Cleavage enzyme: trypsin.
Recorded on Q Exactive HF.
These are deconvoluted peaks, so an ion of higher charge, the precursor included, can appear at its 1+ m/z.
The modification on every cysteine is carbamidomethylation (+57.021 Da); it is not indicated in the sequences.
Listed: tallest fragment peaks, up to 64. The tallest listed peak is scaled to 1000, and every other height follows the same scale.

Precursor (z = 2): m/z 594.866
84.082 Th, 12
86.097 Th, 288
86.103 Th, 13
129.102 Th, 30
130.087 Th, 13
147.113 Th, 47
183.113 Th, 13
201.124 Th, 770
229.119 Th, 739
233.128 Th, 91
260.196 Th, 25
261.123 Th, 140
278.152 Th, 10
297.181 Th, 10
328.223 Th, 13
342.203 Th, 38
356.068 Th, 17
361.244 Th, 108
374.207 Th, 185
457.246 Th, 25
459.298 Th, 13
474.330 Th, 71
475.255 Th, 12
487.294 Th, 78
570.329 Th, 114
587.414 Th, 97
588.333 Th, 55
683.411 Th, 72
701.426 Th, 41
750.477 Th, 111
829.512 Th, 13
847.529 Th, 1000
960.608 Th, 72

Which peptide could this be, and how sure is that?
- DLLPYLLTLK 0.99

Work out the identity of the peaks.
imm(K-NH3) (84.082), imm(L/I) (86.097), y1-H2O (129.102), y1-NH3 (130.087), y1 (147.113), a2 (201.124), b2 (229.119), PY-CO internal (233.128), y2 (260.196), PY internal (261.123), LLT internal (328.223), b3 (342.203), y3 (361.244), LPY internal (374.207), y4 (474.330), LLPY internal (487.294), y5 (587.414), PYLLTL internal (701.426), y6 (750.477), y7-H2O (829.512), y7 (847.529), y8 (960.608)

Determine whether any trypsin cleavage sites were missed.
No missed sites.

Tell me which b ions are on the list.
b2 and b3.

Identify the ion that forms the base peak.
That peak, m/z 847.529, is y7: the last 7 residues (PYLLTLK), charge 1+.